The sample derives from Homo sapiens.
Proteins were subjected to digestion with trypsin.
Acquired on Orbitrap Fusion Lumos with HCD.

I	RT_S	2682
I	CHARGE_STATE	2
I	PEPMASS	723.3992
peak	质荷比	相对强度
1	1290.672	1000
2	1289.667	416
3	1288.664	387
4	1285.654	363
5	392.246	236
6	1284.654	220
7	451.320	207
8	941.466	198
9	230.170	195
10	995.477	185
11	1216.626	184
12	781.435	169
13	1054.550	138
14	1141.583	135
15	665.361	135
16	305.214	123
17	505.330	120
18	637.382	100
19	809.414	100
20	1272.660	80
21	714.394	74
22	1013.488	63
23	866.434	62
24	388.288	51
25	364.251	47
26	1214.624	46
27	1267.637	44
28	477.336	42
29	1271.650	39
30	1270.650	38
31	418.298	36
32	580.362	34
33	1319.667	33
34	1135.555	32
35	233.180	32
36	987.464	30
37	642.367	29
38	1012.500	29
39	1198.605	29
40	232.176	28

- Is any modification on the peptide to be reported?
  Yes, it is modified: a TMTpro tag on the N-terminus, carbamidomethylation on C3 and a TMTpro tag on K8.

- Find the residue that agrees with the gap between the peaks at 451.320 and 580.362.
  The interval measures 129.042 and matches glutamate (E), residue mass 129.043.

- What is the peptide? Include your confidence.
  1. [TMTpro]-SLC[Carbamidomethyl]GSGEK[TMTpro], probability 99%

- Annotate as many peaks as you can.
  - cleaved tag, 305.214
- a1, 364.251
- b1, 392.246
- y1, 451.320
- a2, 477.336
- b2, 505.330
- y2, 580.362
- y3, 637.382
- b3, 665.361
- p-H2O^2, 714.394
- y5, 781.435
- b5, 809.414
- b6, 866.434
- y6, 941.466
- b7, 995.477
- y7, 1054.550

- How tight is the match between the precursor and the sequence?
  The error is -0.2 ppm relative to the theoretical m/z of 723.3993.